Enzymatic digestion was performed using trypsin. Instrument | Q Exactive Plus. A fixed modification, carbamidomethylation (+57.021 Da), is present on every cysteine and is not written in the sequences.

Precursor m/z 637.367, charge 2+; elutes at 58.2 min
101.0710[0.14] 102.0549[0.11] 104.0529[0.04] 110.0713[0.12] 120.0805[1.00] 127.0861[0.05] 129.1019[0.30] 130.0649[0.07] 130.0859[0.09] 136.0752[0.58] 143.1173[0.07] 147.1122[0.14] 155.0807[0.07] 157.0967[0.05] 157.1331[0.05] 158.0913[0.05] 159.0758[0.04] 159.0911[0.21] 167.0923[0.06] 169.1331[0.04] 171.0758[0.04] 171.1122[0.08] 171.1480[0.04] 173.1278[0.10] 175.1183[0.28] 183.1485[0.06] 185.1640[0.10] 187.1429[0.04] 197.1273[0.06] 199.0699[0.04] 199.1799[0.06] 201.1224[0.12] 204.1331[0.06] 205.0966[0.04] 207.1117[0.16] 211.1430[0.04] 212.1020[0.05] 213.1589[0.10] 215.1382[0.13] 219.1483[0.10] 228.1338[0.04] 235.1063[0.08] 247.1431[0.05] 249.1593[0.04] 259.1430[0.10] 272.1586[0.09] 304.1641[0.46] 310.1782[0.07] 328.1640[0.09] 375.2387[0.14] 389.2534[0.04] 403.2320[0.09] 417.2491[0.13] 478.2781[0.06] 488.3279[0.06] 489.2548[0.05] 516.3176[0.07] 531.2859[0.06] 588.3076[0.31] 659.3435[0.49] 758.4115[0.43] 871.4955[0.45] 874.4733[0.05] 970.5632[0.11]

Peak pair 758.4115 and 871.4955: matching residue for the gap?
Subtraction gives 113.0840, which matches the residue mass of leucine or isoleucine (L/I) (113.0841).

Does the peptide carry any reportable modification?
No, nothing to report.

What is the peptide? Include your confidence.
VGFVLVAGGLGER
Confidence: near certain

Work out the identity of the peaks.
120.0805 is F immonium; 659.3435 is y7; 304.1641 is b3; 871.4955 is y9; 758.4115 is y8; 588.3076 is y6; 129.1019 is a2; 175.1183 is y1; 375.2387 is a4; 417.2491 is internal GFVL; 102.0549 is E immonium; 970.5632 is b11; 213.1589 is internal VL; 219.1483 is internal FV-CO; 185.1640 is internal VL-CO; 403.2320 is b4; 171.1122 is internal VA; 143.1173 is internal VA-CO; 516.3176 is b5; 531.2859 is y5; 247.1431 is internal FV; 157.0967 is b2; 158.0913 is y1-NH3; 205.0966 is internal GF; 228.1338 is internal VAG

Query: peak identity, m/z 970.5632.
That's b11 at m/z 970.5632, in other words the first 11 residues (VGFVLVAGGLG), charge 1+.

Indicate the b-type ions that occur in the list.
b2, b3, b4, b5 and b11.

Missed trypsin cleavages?
It has none.